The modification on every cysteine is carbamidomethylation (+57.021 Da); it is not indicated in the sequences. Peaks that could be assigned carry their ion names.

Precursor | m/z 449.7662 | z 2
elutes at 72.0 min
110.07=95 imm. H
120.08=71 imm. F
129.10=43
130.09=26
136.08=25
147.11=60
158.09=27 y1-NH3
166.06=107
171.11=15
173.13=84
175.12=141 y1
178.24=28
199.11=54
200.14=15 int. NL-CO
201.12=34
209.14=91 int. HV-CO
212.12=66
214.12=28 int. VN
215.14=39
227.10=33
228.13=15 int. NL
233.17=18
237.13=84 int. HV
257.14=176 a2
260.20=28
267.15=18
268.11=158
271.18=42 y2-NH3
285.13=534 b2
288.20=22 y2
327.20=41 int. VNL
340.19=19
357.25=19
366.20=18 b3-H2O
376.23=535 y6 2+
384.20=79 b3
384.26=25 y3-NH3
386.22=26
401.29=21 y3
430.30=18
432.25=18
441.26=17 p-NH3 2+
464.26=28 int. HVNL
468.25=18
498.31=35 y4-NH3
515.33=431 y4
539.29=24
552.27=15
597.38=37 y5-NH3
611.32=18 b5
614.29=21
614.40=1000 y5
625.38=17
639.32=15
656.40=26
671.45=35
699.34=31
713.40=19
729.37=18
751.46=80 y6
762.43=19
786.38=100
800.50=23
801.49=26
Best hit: FHVNLLR
Est. probability: 99%
Also possible: none in contention
PTMs: none
Chemical formula: C42H67N13O9
Calculated mass: 897.5185 Da
Precursor mass error: -0.7 ppm
Explained intensity: 73%
From protein: 32 kDa beta-galactoside-binding lectin (lec-1, P36573)
Location: 179-185
Protein's organism: Caenorhabditis elegans
Observed mass: 897.518 Da

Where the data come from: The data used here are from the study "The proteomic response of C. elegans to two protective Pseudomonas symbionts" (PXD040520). The sample comes from Caenorhabditis elegans. About 1,500 worms per replicate were lysed with SDS/guanidinium buffer, sonicated with glass beads, reduced, alkylated and digested by SP3. Label-free DDA HCD nanoLC-MS/MS used a 2 h gradient on a 50 cm C18 column with an Orbitrap Fusion Lumos. The sample: material: whole body; genotype: wild type; treatment: Escherichia coli OP50 (control); time: 12 h post L4 (young adult); medium: peptone-free medium plates. The peptides come from proteins digested with trypsin. Precursors were fragmented using HCD; instrument: Orbitrap Fusion Lumos.